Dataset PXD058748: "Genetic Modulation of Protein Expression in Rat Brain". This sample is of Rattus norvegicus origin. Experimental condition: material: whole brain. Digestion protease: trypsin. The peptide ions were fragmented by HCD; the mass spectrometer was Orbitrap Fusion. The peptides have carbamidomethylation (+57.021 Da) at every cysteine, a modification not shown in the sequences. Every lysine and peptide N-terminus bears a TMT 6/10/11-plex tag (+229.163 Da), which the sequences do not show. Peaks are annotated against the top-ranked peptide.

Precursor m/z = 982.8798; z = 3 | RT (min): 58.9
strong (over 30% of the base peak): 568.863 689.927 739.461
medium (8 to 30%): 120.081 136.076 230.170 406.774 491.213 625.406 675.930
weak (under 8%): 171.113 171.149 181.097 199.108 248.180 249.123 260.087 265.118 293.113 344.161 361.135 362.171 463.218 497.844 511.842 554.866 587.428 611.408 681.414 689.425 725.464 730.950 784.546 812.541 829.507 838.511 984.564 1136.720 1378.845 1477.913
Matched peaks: 587.428 -> b(1) +K; 812.541 -> b(4) +GPA; 406.774 -> b(4)(2+); 511.842 -> b(6)(2+) +PL; 1136.720 -> b(7) +N; 568.863 -> b(7)(2+); 625.406 -> b(8)(2+) +L; 1378.845 -> b(9) +E; 689.927 -> b(9)(2+); 1477.913 -> b(10) +V; 739.461 -> b(10)(2+); 838.511 -> b(12)(2+) +PT; 984.564 -> b(14)(2+) +YE; 681.414 -> b(9)-NH3(2+); 730.950 -> b(10)-NH3(2+); 829.507 -> b(12)-H2O(2+); 784.546 -> a(4); 171.113 -> internal-PT-CO; 181.097 -> internal-PT-H2O; 199.108 -> internal-PT; 249.123 -> internal-FT; 260.087 -> internal-SGD; 265.118 -> internal-TY; 293.113 -> internal-YE; 344.161 -> internal-PTY-H2O; 361.135 -> internal-TSGD; 362.171 -> internal-PTY; 491.213 -> internal-PTYE; 120.081 -> F immonium; 136.076 -> Y immonium; 230.170 -> whole tag
Leading candidate: KGPAPLNLEVPTYEFTSGDVVVVG
Confidence in the match: probable
Elemental formula: C130[13C]8H218N28[15N]2O40
Explained intensity: 89%
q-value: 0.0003
Species: Rattus norvegicus
Observed mass: 2945.618 Da